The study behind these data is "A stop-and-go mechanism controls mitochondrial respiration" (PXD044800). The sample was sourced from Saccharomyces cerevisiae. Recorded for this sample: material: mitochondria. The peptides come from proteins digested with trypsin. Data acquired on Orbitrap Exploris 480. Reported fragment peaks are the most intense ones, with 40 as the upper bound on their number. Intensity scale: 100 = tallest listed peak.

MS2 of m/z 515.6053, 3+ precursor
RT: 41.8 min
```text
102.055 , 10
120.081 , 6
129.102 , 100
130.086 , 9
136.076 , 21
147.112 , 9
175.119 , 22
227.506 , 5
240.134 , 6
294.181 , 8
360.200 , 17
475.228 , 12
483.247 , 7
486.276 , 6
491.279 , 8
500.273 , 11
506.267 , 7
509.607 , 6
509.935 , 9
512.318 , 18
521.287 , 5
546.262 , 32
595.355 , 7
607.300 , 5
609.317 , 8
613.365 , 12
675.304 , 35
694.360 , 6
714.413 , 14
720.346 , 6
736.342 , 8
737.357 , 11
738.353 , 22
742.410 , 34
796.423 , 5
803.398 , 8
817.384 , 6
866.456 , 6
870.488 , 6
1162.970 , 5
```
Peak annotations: y(1) 175.119; y(3) 360.200; y(4) 475.228; y(5) 546.262; y(6) 675.304; y(7) 803.398; b(4) 512.318; b(5) 613.365; b(6) 742.410; b(8)(2+) 500.273; b(5)-H2O 595.355; a(6) 714.413; imm E 102.055
Suggested sequence: RLLETEKEADANR (99%)
Mods: none
Molecular formula: C63H109N21O24
Monoisotopic mass: 1543.7954 Da
Error: -0.9 ppm
Matched intensity: 43%
Backbone bonds with an ion: 8 of 12
From protein: Protein SCO2, mitochondrial (SCO2, P38072)
Species: Saccharomyces cerevisiae
Precursor neutral mass: 1543.794 Da